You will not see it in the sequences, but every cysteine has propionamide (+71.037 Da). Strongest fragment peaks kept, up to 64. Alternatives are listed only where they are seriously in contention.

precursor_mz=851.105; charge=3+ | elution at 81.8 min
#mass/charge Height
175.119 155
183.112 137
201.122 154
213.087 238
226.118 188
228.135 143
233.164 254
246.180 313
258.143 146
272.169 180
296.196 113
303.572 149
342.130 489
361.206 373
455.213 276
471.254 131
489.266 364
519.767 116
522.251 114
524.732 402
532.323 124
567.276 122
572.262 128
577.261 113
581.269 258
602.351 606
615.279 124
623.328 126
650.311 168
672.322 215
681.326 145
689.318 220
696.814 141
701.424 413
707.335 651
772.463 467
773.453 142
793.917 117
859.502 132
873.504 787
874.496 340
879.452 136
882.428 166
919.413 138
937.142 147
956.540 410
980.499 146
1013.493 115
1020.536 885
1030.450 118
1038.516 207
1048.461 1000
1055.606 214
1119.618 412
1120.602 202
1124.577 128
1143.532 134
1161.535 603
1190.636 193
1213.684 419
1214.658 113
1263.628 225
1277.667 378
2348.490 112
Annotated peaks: 183.112 is internal LS-H2O; 201.122 is internal LS; 213.087 is internal PD; 246.180 is y2; 258.143 is internal SAV; 342.130 is internal PDE; 361.206 is y3; 455.213 is internal PDEL; 471.254 is y4-H2O; 489.266 is y4; 524.732 is b10 2+; 572.262 is b11-H2O 2+; 581.269 is b11 2+; 602.351 is y5; 672.322 is b13-H2O 2+; 681.326 is b13 2+; 689.318 is b7-H2O; 701.424 is y6; 707.335 is b7; 772.463 is y7; 873.504 is y8; 919.413 is b9; 956.540 is y9-CH4SO; 1020.536 is y9; 1030.450 is b10-H2O; 1048.461 is b10; 1055.606 is y10-CH4SO; 1119.618 is y10; 1143.532 is b11-H2O; 1161.535 is b11; 1190.636 is y11; 1213.684 is y12-CH4SO; 1277.667 is y12
What it could be:
1) GGFKDTTPDELLSAVM[Oxidation]TAVLQDVK, probability 0.99
Modifications: oxidation on M16
Chemical formula: C111H183N27O39S
Calculated mass: 2550.2887 Da
Cleavages seen: 15 of 23

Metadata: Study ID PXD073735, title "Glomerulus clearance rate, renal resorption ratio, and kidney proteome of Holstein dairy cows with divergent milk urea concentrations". Sample from Bos taurus. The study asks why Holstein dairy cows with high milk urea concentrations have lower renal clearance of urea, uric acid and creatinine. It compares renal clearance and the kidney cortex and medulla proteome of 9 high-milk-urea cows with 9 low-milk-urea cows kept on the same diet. Recorded for this sample: strain: German Holstein; material: kidney cortex and medulla; medium: total mixed ration, 15% crude protein. The protein sample was treated with trypsin for digestion. What were the spectra measured on? Q Exactive HF.